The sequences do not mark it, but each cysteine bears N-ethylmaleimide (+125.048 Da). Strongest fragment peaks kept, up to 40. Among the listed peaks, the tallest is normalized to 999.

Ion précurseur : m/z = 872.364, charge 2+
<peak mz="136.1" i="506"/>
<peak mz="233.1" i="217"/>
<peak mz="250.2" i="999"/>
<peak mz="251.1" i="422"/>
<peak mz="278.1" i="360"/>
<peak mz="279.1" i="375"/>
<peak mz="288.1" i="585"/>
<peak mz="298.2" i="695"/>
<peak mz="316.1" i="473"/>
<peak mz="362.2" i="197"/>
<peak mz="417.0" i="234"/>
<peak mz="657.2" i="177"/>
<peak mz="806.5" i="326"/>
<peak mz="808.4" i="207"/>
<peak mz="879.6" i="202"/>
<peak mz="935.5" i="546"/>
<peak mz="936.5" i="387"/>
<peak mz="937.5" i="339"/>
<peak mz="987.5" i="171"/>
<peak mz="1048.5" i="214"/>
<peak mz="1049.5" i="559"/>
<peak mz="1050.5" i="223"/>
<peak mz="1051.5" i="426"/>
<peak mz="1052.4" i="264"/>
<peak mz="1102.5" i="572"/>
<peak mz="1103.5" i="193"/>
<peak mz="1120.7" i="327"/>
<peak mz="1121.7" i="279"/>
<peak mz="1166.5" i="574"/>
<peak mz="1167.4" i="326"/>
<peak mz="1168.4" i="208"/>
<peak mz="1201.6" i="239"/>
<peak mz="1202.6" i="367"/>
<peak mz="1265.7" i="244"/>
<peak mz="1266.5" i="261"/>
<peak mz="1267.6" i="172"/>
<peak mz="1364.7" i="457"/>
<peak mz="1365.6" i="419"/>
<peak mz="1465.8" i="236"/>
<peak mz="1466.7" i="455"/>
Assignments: 879.6: y6, 1051.5: y8, 1166.5: y9, 1265.7: y10, 316.1: b3, 298.2: b3-H2O, 288.1: y2 or a3, 136.1: imm Y, 1052.4: y8 isotope, 1167.4: y9 isotope
Candidate: DSLYVDGDCTM[Oxidation]DIR
Confidence in the match: high, 90%
Other contenders: none in contention
Chemical formula: C71H110N18O29S2
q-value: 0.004

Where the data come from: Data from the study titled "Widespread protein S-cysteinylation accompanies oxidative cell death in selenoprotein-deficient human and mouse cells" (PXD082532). Species in the dataset: Homo sapiens and Mus musculus. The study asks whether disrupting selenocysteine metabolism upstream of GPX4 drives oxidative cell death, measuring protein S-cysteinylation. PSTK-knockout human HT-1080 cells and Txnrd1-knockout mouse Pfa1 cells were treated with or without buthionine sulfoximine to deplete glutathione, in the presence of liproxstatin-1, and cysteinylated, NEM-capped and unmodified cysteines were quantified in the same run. The sample: extract: in-gel tryptic digest. Digestion was done with trypsin. Peptides were fragmented with HCD and the spectra were recorded on Orbitrap Fusion Lumos. The fragment scans are low resolution (about ±0.5 m/z).